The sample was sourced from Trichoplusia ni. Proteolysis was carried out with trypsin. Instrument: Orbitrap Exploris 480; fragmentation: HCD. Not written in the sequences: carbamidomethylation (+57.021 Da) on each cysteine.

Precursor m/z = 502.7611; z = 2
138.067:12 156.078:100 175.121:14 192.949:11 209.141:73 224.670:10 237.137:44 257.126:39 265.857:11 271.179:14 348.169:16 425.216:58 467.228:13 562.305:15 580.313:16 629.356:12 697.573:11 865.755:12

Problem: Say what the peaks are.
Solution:
y1-H2O: 138.07
y1: 156.08
a2: 209.14
b2: 237.14
y2: 257.13
b3-H2O: 348.17
y4: 425.22
b4: 467.23
b5-H2O: 562.31
b5: 580.31

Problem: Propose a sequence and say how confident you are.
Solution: HVETLPATH
Confidence: 0.99